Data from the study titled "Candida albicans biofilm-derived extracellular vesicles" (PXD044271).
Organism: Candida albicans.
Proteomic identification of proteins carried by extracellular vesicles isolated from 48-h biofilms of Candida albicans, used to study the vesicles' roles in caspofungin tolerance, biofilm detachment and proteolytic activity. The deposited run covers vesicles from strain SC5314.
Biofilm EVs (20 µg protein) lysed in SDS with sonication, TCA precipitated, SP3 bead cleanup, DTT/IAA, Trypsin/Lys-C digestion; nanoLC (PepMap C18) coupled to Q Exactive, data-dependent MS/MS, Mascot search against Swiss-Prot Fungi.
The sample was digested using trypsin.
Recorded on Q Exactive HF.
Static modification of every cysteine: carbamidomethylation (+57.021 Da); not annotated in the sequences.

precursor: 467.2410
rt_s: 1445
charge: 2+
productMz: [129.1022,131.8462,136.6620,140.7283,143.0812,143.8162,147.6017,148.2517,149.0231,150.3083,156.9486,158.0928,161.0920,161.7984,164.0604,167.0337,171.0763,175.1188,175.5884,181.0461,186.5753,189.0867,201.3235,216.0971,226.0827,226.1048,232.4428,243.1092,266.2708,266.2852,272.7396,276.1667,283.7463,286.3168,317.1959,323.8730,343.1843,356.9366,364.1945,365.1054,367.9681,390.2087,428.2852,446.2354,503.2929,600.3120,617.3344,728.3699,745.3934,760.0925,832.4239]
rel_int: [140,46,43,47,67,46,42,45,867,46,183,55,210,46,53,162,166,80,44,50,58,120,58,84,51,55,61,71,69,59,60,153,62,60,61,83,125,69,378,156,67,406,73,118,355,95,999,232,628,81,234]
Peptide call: TSQNLNTR 99%
Mods: none
Molecular formula: C36H64N14O15
Share of listed intensity explained: 56%
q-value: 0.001
Observed mass: 932.467 Da
Stretches of unproven order: none
Explained peaks:
y1-NH3	158.0928
a2	161.0920
b2-H2O	171.0763
y1	175.1188
b2	189.0867
int. SQ	216.0971
int. QN	243.1092
y2	276.1667
y6-H2O^2	364.1945
y3	390.2087
y4	503.2929
y5-NH3	600.3120
y5	617.3344
y6-NH3	728.3699
y6	745.3934
y7	832.4239